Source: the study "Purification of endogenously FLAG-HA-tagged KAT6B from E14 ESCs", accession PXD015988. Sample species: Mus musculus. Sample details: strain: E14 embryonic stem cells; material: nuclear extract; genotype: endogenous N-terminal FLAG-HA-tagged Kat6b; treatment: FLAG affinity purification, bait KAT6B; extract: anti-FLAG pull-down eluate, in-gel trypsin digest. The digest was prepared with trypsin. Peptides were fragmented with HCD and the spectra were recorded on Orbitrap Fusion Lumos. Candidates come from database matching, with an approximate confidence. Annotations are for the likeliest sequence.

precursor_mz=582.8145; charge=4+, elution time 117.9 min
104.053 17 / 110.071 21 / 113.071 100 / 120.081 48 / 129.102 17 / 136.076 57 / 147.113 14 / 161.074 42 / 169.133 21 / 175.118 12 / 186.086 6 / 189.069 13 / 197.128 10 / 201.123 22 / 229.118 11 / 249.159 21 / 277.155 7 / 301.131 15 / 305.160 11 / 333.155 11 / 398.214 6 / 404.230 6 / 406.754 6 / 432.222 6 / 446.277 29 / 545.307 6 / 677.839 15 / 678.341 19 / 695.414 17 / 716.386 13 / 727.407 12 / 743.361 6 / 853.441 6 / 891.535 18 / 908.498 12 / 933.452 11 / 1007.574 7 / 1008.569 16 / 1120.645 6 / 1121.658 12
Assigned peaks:
y1	147.113
y3	398.214
y6	695.414
y8	891.535
y8 2+	446.277
b2	301.131
b7	933.452
y1-H2O	129.102
imm H	110.071
imm Y	136.076
Leading candidate: YHYELLNYIDLPVLAIH[Carbamidomethyl]GK
How sure: possible, 40%
Other candidates: none found
Measured neutral mass: 2327.229 Da